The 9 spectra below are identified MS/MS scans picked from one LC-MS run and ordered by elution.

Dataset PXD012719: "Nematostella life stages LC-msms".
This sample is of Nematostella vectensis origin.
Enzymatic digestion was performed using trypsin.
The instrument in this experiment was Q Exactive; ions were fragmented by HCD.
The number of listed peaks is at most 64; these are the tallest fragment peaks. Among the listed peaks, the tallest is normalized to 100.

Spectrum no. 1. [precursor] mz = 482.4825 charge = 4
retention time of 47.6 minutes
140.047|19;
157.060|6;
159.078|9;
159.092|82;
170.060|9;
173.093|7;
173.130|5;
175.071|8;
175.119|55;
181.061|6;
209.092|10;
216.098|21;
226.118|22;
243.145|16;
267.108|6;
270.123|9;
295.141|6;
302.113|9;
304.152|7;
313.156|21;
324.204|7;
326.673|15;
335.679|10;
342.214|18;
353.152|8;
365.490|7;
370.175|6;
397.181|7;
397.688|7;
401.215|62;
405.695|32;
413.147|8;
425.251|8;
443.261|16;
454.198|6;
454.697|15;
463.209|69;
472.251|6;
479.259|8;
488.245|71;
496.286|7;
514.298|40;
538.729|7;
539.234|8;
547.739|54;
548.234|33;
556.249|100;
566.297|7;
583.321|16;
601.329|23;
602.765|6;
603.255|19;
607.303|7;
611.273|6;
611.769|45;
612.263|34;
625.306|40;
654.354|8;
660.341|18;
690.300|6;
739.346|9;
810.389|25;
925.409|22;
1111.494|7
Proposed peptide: NKVTASSQWDANHSPER
Assignment confidence: 0.99
Elemental formula: C80H123N27O29
Calculated mass: 1925.8980 Da
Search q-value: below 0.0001
Protein match: F5/8 type C domain-containing protein (NEMVEDRAFT_v1g239698, A7RP38)
Organism: Nematostella vectensis
Measured neutral mass: 1925.901 Da
Order taken from the database: N1-K2, S7-Q8, P15-E16
Interpreted peaks: {"175.119": "y1", "401.215": "y3", "488.245": "y4", "625.306": "y5", "313.156": "y5 2+", "739.346": "y6", "370.175": "y6 2+", "810.389": "y7", "405.695": "y7 2+", "925.409": "y8", "463.209": "y8 2+", "1111.494": "y9", "556.249": "y9 2+", "243.145": "b2", "342.214": "b3", "443.261": "b4", "514.298": "b5", "601.329": "b6", "607.303": "y5-H2O", "304.152": "y5-H2O 2+", "397.181": "y7-NH3 2+", "454.198": "y8-H2O 2+", "454.697": "y8-NH3 2+", "547.739": "y9-NH3 2+", "611.273": "y10-H2O 2+", "611.769": "y10-NH3 2+", "226.118": "b2-NH3", "324.204": "b3-H2O", "425.251": "b4-H2O", "496.286": "b5-H2O", "583.321": "b6-H2O", "335.679": "b7-H2O 2+", "157.060": "int(SS-H2O)", "173.093": "int(TA)", "175.071": "int(SS)", "216.098": "int(SQ)", "302.113": "int(WD)", "159.092": "imm W"}

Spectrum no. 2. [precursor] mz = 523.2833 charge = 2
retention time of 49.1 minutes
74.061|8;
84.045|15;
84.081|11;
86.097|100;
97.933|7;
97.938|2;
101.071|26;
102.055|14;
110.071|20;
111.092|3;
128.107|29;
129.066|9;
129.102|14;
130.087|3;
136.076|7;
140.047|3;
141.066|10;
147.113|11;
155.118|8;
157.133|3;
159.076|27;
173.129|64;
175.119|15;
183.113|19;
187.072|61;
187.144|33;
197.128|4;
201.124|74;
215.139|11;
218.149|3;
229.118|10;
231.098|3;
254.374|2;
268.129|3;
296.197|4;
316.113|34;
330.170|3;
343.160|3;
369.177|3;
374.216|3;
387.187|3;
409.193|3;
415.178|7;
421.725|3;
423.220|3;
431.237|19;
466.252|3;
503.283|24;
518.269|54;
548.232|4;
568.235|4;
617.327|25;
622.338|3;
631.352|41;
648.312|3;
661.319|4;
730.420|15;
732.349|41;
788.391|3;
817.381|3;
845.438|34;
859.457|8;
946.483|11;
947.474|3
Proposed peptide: VTIDNPSTAK
Assignment confidence: 0.90
Elemental formula: C44H76N12O17
Calculated mass: 1044.5451 Da
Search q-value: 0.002
Protein match: Neuroglian (NEMVEDRAFT_v1g240518, A7RT95)
Organism: Nematostella vectensis
Measured neutral mass: 1044.552 Da
Order taken from the database: P6-T8
Interpreted peaks: {"147.113": "y1", "218.149": "y2", "503.283": "y5", "617.327": "y6", "732.349": "y7", "845.438": "y8", "423.220": "y8 2+", "946.483": "y9", "201.124": "b2", "129.102": "y1-H2O", "130.087": "y1-NH3", "183.113": "b2-H2O", "296.197": "b3-H2O", "173.129": "a2", "187.144": "int(TI-CO)", "197.128": "int(TI-H2O)", "215.139": "int(TI)", "229.118": "int(ID)", "343.160": "int(IDN)", "74.061": "imm T", "84.081": "imm K-NH3", "86.097": "imm L/I"}

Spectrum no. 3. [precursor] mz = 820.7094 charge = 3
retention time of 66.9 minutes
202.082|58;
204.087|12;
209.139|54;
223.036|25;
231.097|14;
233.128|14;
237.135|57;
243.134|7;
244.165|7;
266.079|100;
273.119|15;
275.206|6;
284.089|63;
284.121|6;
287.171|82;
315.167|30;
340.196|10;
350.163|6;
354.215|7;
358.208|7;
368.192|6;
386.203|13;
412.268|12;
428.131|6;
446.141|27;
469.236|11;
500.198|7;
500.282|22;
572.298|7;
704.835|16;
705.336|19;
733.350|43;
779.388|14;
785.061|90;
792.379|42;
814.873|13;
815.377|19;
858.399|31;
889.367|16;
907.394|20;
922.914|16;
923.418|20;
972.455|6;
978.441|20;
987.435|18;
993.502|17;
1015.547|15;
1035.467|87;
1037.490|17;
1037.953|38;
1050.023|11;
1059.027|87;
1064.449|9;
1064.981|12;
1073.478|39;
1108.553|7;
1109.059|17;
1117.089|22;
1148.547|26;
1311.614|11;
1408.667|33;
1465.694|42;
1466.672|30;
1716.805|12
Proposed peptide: SGGIATEESYGPYLGADGYC(cam)HKK
Assignment confidence: 0.99
Elemental formula: C107H158N28O37S
Calculated mass: 2459.1063 Da
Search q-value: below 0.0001
Protein match: Counting factor associated protein D (NEMVEDRAFT_v1g185623, A7S4P4)
Organism: Nematostella vectensis
Measured neutral mass: 2459.106 Da
Order taken from the database: S1-G3, G18-Y19
Interpreted peaks: {"275.206": "y2", "412.268": "y3", "572.298": "y4", "792.379": "y6", "907.394": "y7", "978.441": "y8", "1035.467": "y9", "1148.547": "y10", "1311.614": "y11", "1408.667": "y12", "704.835": "y12 2+", "1465.694": "y13", "733.350": "y13 2+", "814.873": "y14 2+", "858.399": "y15 2+", "922.914": "y16 2+", "987.435": "y17 2+", "1037.953": "y18 2+", "1073.478": "y19 2+", "202.082": "b3", "315.167": "b4", "386.203": "b5", "1064.981": "y19-NH3 2+", "368.192": "b5-H2O", "469.236": "b6-H2O", "287.171": "a4", "358.208": "a5", "705.336": "y12 2+ 13C", "815.377": "y14 2+ 13C", "923.418": "y16 2+ 13C"}

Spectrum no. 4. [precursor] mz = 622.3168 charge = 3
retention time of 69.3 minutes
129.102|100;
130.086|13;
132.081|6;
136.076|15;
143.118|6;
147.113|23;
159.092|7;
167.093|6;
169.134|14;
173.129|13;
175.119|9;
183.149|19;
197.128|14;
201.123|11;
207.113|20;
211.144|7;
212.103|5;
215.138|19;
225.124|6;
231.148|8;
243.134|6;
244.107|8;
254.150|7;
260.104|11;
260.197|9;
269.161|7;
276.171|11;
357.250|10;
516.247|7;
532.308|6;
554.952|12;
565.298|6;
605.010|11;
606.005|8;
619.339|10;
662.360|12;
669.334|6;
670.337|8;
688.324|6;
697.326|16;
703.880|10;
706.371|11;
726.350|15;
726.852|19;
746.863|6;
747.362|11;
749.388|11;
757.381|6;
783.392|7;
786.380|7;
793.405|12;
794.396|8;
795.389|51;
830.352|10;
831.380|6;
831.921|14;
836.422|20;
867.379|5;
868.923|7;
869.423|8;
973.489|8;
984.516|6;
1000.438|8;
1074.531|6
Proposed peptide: KFPVGFDTHSSPVQYR
Assignment confidence: 0.99
Elemental formula: C86H125N23O24
Calculated mass: 1863.9268 Da
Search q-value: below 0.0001
Protein match: MRH domain-containing protein (NEMVEDRAFT_v1g238581, A7RIP3)
Organism: Nematostella vectensis
Measured neutral mass: 1863.929 Da
Order taken from the database: G5-D7, P12-Y15
Interpreted peaks: {"175.119": "y1", "662.360": "y5", "749.388": "y6", "836.422": "y7", "973.489": "y8", "1074.531": "y9", "697.326": "y12 2+", "746.863": "y13 2+", "795.389": "y14 2+", "868.923": "y15 2+", "276.171": "b2", "688.324": "y12-H2O 2+", "786.380": "y14-H2O 2+", "254.150": "int(PVG)", "516.247": "int(PVGFD)", "136.076": "imm Y", "869.423": "y15 2+ 13C"}

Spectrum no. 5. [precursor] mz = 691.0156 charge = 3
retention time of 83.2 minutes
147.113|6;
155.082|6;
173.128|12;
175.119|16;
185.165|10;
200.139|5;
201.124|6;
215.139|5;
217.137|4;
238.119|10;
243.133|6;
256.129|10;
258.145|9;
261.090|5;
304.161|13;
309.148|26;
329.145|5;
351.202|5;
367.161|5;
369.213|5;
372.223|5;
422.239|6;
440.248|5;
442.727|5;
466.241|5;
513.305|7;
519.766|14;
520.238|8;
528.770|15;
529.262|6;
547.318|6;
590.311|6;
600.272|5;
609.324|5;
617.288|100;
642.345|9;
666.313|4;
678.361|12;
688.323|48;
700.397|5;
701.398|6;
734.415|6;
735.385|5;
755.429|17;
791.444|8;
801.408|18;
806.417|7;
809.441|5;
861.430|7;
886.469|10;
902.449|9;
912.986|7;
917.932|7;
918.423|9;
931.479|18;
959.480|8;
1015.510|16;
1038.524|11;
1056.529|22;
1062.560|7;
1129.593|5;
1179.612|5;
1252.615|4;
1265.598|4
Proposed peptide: AKEALELMEPGTLAPSEER
Assignment confidence: 0.99
Elemental formula: C88H147N23O32S
Calculated mass: 2070.0303 Da
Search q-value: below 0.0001
Protein match: Dynein heavy chain, cytoplasmic (NEMVEDRAFT_v1g241316, A7RXA1)
Organism: Nematostella vectensis
Measured neutral mass: 2070.025 Da
Order taken from the database: A1-K2, E3-L5, S16-E17
Interpreted peaks: {"175.119": "y1", "304.161": "y2", "520.238": "y4", "617.288": "y5", "309.148": "y5 2+", "688.323": "y6", "801.408": "y7", "902.449": "y8", "959.480": "y9", "1056.529": "y10", "528.770": "y10 2+", "200.139": "b2", "513.305": "b5", "642.345": "b6", "755.429": "b7", "886.469": "b8", "1015.510": "b9", "442.727": "y8-H2O 2+", "1038.524": "y10-H2O", "519.766": "y10-H2O 2+", "369.213": "b7-H2O 2+", "1252.615": "b12-H2O", "155.082": "int(PG)", "215.139": "int(TL)", "238.119": "int(PGT-H2O)", "243.133": "int(LE)", "256.129": "int(PGT)", "258.145": "int(KE)", "261.090": "int(ME)", "440.248": "int(PGTLA)"}

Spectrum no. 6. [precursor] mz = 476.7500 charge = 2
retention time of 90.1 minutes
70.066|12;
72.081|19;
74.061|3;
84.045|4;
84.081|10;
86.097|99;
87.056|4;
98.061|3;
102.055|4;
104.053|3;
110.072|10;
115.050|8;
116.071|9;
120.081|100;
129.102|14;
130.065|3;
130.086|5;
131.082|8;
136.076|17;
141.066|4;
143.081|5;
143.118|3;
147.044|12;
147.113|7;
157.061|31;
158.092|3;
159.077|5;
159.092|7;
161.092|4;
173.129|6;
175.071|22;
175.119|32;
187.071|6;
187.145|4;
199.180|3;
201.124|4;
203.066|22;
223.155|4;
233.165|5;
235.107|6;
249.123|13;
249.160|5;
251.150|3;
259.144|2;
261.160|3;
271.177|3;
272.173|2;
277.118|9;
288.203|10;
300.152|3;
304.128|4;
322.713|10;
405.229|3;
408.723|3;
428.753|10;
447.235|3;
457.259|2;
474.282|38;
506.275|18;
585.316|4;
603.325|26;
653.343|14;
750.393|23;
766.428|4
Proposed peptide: ADLFTMVR
Assignment confidence: 0.99
Elemental formula: C42H69N11O12S
Calculated mass: 951.4848 Da
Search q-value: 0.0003
Protein match: Acetylserotonin O-methyltransferase (NEMVEDRAFT_v1g179511, A7RLU9)
Organism: Nematostella vectensis
Measured neutral mass: 951.485 Da
Order taken from the database: A1-D2, M6-V7
Interpreted peaks: {"175.119": "y1", "405.229": "y3", "506.275": "y4", "653.343": "y5", "766.428": "y6", "187.071": "b2", "300.152": "b3", "158.092": "y1-NH3", "159.077": "a2", "233.165": "int(LF-CO)", "249.123": "int(FT)", "261.160": "int(LF)", "72.081": "imm V", "74.061": "imm T", "86.097": "imm L/I", "104.053": "imm M", "120.081": "imm F"}

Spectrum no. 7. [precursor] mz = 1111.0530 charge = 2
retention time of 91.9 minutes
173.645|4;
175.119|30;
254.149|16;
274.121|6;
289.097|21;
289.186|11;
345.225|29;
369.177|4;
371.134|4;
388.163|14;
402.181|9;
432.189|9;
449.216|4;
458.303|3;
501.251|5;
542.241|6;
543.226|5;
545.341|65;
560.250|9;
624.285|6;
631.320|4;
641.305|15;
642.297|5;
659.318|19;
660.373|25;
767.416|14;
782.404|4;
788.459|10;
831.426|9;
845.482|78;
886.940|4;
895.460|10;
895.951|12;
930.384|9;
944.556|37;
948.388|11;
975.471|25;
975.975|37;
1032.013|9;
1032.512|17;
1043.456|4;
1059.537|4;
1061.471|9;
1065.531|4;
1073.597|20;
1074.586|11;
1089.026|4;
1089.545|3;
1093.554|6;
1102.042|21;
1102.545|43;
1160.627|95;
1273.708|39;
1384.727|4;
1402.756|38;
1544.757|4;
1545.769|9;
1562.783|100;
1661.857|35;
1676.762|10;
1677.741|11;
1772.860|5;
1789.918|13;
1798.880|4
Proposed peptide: GTLC(cam)QVC(cam)EISEVGKDSIGLR
Assignment confidence: 0.99
Elemental formula: C91H157N27O33S2
Calculated mass: 2220.0879 Da
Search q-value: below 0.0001
Protein match: Coatomer subunit alpha (NEMVEDRAFT_v1g187173, A7S9A4)
Organism: Nematostella vectensis
Measured neutral mass: 2220.091 Da
Order taken from the database: G1-T2, G18-L19
Interpreted peaks: {"175.119": "y1", "345.225": "y3", "458.303": "y4", "545.341": "y5", "660.373": "y6", "788.459": "y7", "845.482": "y8", "944.556": "y9", "1073.597": "y10", "1160.627": "y11", "1273.708": "y12", "1402.756": "y13", "1562.783": "y14", "1661.857": "y15", "831.426": "y15 2+", "1789.918": "y16", "895.460": "y16 2+", "975.471": "y17 2+", "1032.013": "y18 2+", "432.189": "b4", "560.250": "b5", "659.318": "b6", "948.388": "b8", "1061.471": "b9", "1676.762": "b15", "1384.727": "y13-H2O", "1544.757": "y14-H2O", "1545.769": "y14-NH3", "1772.860": "y16-NH3", "886.940": "y16-NH3 2+", "254.149": "b3-H2O", "542.241": "b5-H2O", "543.226": "b5-NH3", "641.305": "b6-H2O", "642.297": "b6-NH3", "930.384": "b8-H2O", "1043.456": "b9-H2O", "631.320": "a6", "1102.042": "prec-H2O 2+", "1102.545": "prec-NH3 2+", "274.121": "int(LC(cam))", "289.097": "int(C(cam)Q)", "388.163": "int(C(cam)QV)", "402.181": "int(LC(cam)Q)", "501.251": "int(LC(cam)QV)", "975.975": "y17 2+ 13C", "1032.512": "y18 2+ 13C"}

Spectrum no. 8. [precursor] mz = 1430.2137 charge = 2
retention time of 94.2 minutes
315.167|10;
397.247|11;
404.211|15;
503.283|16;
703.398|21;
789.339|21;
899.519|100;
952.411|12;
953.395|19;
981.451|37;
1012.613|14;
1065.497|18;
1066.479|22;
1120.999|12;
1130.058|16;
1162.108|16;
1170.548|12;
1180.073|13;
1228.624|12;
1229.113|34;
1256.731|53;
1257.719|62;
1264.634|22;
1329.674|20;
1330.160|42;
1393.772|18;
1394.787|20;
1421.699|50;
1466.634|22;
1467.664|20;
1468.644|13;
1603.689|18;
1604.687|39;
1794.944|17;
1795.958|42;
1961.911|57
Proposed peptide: AMTYAHNYLGQTDHPFLPVTVVAEGK
Assignment confidence: 0.90
Elemental formula: C130H195N33O38S
Calculated mass: 2858.4061 Da
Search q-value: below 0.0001
Protein match: Gelsolin-like domain-containing protein (NEMVEDRAFT_v1g98476, A7RZ88)
Organism: Nematostella vectensis
Measured neutral mass: 2858.413 Da
Order taken from the database: A1-N7, G10-D13, P15-F16, P18-V19, T20-V21, A23-K26
Interpreted peaks: {"404.211": "y4", "503.283": "y5", "703.398": "y7", "899.519": "y9", "1012.613": "y10", "1256.731": "y12", "1393.772": "y13", "1794.944": "y17", "789.339": "b7", "952.411": "b8", "1065.497": "b9", "1466.634": "b13", "1603.689": "b14", "1228.624": "b22 2+", "315.167": "y3-H2O", "1170.548": "b21-NH3 2+", "1421.699": "prec-NH3 2+", "397.247": "int(PVTV)", "1394.787": "y13 13C"}

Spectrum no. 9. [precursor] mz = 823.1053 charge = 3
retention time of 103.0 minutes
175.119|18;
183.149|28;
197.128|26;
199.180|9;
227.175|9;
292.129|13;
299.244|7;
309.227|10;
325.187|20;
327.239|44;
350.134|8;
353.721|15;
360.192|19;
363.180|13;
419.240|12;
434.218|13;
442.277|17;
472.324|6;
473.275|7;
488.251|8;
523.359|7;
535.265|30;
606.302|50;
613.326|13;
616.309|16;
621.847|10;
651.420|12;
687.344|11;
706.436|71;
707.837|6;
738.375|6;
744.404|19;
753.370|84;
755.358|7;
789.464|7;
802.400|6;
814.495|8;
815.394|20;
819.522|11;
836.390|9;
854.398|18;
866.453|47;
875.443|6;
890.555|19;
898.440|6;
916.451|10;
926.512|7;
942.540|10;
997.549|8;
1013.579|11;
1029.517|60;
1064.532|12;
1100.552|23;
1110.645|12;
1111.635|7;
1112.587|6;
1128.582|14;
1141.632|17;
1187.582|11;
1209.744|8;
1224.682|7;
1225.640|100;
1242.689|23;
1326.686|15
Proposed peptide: KVVPVQYQAQTPVYLFATAGMR
Assignment confidence: 0.90
Elemental formula: C114H179N29O30S
Calculated mass: 2466.3093 Da
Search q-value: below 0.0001
Protein match: Uncharacterized protein (NEMVEDRAFT_v1g236715, A7RX67)
Organism: Nematostella vectensis
Measured neutral mass: 2466.294 Da
Order taken from the database: K1-V3, P4-V5, Y7-Q8, G20-M21
Interpreted peaks: {"175.119": "y1", "363.180": "y3", "434.218": "y4", "535.265": "y5", "606.302": "y6", "753.370": "y7", "866.453": "y8", "1029.517": "y9", "1128.582": "y10", "1225.640": "y11", "613.326": "y11 2+", "1326.686": "y12", "327.239": "b3", "523.359": "b5", "651.420": "b6", "942.540": "b8", "1013.579": "b9", "1141.632": "b10", "1242.689": "b11", "621.847": "b11 2+", "309.227": "b3-H2O", "1224.682": "b11-H2O", "299.244": "a3", "197.128": "int(VP)", "292.129": "int(QY)", "325.187": "int(PVQ)", "360.192": "int(PVY)", "473.275": "int(PVYL)", "488.251": "int(PVQY)", "616.309": "int(PVQYQ)", "687.344": "int(PVQYQA)"}